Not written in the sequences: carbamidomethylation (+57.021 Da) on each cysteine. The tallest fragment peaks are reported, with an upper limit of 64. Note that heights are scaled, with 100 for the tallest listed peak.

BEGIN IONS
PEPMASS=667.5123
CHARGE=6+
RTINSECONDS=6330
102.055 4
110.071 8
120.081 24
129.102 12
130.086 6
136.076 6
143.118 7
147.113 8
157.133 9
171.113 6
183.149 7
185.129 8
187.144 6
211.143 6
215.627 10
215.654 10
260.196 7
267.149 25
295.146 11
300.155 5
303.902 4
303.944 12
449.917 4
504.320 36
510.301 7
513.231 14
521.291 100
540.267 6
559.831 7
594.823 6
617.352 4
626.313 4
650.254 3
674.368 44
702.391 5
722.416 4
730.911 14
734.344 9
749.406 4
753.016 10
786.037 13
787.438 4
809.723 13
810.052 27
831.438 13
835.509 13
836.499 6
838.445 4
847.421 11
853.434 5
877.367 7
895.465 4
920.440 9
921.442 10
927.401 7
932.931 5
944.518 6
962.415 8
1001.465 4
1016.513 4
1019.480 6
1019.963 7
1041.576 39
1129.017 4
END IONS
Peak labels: y1 +K (147.11); y2 +L (260.20); y4 +PF (504.32); y7 +FSD (853.43); y8 +Y (1016.51); y15++ (932.93); y16++ +H (1001.47); y19++ +GPT (1129.02); y19+++ (753.02); y20+++ +V (786.04); y21+++ +A (809.72); y22+++ +I (847.42); b6 (722.42); b7 +L (835.51); b9++ +PS (510.30); b10++ +V (559.83); b12++ +ND (674.37); b12+++ (449.92); b13++ +I (730.91); b14++ +I (787.44); y1-H2O (129.10); y1-NH3 (130.09); a2 (187.14); int PSVND (513.23); int PSVNDI (626.31); imm E (102.06); imm H (110.07); imm F (120.08); imm Y (136.08); y21+++ isotope (810.05)
Possible peptides:
* TIKHELLPSVNDIIAVGPTHFYATNDHYFSDPFLK | fairly high
Modifications: none | Elemental formula: C187H275N45O53 | Calculated monoisotopic mass: 3999.0207 Da | Error: +2.4 ppm | Share of listed intensity explained: 46% | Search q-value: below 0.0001 | Measured neutral mass: 3999.030 Da
Probably co-isolated: FFPLEAWQIGK (2+, m/z 668.36): b2 (295.15); y6 (702.39); y7 (831.44); y8 (944.52); y9 (1041.58)

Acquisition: The sample was obtained from Mus musculus. The proteins had been digested by trypsin. Spectra from Q Exactive HF-X, fragmentation method HCD.